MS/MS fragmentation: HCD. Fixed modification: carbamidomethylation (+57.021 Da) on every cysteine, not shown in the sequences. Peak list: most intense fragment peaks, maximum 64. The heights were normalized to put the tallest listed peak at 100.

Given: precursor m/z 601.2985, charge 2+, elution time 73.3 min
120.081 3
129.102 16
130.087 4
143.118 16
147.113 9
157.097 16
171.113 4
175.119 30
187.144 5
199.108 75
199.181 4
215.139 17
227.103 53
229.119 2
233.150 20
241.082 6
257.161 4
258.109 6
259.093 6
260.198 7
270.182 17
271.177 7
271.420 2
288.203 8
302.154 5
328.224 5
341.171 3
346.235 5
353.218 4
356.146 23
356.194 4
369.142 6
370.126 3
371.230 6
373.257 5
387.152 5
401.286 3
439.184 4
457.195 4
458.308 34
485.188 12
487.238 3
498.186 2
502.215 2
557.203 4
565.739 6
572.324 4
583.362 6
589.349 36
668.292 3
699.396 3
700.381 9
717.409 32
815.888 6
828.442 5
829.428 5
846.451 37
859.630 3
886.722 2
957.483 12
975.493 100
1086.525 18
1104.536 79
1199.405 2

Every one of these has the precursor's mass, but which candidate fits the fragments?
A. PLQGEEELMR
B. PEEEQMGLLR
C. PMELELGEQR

B
Count the b and y ions that match: 2 for A, 12 for B and 2 for C.

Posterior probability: 99%
Ions assigned: 175.119 = y1 +R | 288.203 = y2 +L | 401.286 = y3 +L | 458.308 = y4 +G | 589.349 = y5 +M | 717.409 = y6 +Q | 846.451 = y7 +E | 975.493 = y8 +E | 1104.536 = y9 +E | 227.103 = b2 +PE | 356.146 = b3 +E | 485.188 = b4 +E | 271.177 = y2-NH3 | 572.324 = y5-NH3 | 700.381 = y6-NH3 | 828.442 = y7-H2O | 829.428 = y7-NH3 | 957.483 = y8-H2O | 1086.525 = y9-H2O | 199.108 = a2 | 457.195 = a4 | 143.118 = int. GL-CO | 171.113 = int. GL | 241.082 = int. EE-H2O | 258.109 = int. EQ | 259.093 = int. EE | 302.154 = int. MGL | 369.142 = int. EEQ-H2O | 387.152 = int. EEQ